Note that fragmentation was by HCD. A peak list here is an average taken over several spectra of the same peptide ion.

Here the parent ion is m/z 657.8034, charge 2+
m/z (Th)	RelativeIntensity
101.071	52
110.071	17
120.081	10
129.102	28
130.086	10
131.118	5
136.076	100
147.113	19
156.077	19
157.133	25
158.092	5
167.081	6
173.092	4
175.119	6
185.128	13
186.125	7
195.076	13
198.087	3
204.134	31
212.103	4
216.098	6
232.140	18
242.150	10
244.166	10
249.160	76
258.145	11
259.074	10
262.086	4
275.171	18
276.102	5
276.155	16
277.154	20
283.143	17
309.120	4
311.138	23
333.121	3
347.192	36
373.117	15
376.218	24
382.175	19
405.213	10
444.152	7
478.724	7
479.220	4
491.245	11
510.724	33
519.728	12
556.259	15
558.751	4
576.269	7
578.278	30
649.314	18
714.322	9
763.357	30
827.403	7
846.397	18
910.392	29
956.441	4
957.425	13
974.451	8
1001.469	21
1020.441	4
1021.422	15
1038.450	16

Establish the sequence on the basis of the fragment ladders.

The precursor sits at m/z 657.8034 with charge 2+, so the neutral mass is 1313.592 Da.

y ladder from the C-terminus, baseline water + proton = 19.018:
y1 147.113: +128.095 = K
y2 204.134: +57.021 = G
y3 275.171: +71.037 = A
y4 376.218: +101.047 = T
y5 491.245: +115.027 = D
y6 578.278: +87.033 = S
y7 649.314: +71.036 = A
y8 763.357: +114.043 = N
y9 910.392: +147.035 = M(+15.99)
y10 1038.450: +128.058 = Q
Taking the last y ion from MH+ leaves 276.15 = a gap (could be L/I + Y, in either order)

We read the b series from the N-terminus, starting from a proton (1.007):
b2 277.154: +276.147 = a gap (could be L/I + Y, in either order)
b3 405.213: +128.059 = Q

That gives [gap 276.147]QM[Oxidation]NASDTAGK; these steps do not settle the rest.

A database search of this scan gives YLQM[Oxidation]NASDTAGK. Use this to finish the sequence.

- YL: calculated 276.147, observed 276.147
Total: 1313.592 Da calculated, 1313.592 Da from the precursor.

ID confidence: very high, 99%
Peaks accounted for: 147.113 is y1; 204.134 is y2; 275.171 is y3; 376.218 is y4; 491.245 is y5; 578.278 is y6; 649.314 is y7; 763.357 is y8; 910.392 is y9; 1038.450 is y10; 519.728 is y10++; 576.269 is y11++; 277.154 is b2; 405.213 is b3; 129.102 is y1-H2O; 130.086 is y1-NH3; 186.125 is y2-H2O; 258.145 is y3-NH3; 846.397 is y9-CH4SO; 974.451 is y10-CH4SO; 1020.441 is y10-H2O; 1021.422 is y10-NH3; 510.724 is y10-H2O++; 249.160 is a2; 173.092 is TA internal; 242.150 is LQ internal; 262.086 is M[Oxidation]N internal; 276.102 is QM[Oxidation] internal; 333.121 is M[Oxidation]NA internal; 101.071 is immonium Q; 136.076 is immonium Y